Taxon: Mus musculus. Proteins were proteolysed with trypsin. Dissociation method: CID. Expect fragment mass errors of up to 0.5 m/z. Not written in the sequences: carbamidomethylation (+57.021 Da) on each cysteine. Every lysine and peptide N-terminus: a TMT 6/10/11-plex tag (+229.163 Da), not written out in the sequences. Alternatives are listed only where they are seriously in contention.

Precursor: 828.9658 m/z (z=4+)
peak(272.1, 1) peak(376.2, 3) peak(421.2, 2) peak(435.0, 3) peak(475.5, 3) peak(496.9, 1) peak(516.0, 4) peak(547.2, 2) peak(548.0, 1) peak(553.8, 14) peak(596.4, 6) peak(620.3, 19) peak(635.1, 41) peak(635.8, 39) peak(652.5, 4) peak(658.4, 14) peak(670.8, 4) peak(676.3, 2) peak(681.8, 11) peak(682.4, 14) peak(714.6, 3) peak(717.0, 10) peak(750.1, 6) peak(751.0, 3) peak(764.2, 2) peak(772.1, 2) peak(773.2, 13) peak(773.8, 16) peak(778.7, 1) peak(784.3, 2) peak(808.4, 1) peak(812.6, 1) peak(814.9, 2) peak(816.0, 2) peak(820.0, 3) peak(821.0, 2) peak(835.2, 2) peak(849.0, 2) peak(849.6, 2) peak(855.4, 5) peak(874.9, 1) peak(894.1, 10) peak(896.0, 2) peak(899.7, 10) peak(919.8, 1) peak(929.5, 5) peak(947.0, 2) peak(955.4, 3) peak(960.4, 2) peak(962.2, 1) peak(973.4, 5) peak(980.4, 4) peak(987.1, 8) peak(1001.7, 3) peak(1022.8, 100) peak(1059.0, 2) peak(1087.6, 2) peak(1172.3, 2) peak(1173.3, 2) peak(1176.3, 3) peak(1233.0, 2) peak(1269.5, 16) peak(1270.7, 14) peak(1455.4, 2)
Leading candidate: ALSHILQTPIEILQADAPPIIVGEEYPR (0.99)
Modifications: only the fixed ones; Theoretical neutral mass: 3311.8332 Da; Precursor error: +0.3 ppm; Explained intensity: 52%; Cleavages seen: 10 of 27; Protein: Deubiquitinase OTUD6B (Otud6b, Q8K2H2); Position in protein: 234-261; Stretches of unproven order: A1-I10, L13-Q14, P18-I20, V22-E25, Y26-R28
Fragment assignments: 435.0 y3 +YPR; 849.6 y7; 1269.5 y11; 635.1 y11(2+); 670.8 y12(2+) +A; 764.2 y14(2+) +AD; 652.5 b10(2+); 717.0 b11(2+) +E; 773.8 b12(2+) +I; 894.1 b14(2+) +LQ; 929.5 b15(2+) +A; 987.1 b16(2+) +D; 1022.8 b17(2+) +A; 1176.3 b20(2+) +PPI; 676.3 y5-17; 620.3 b4-18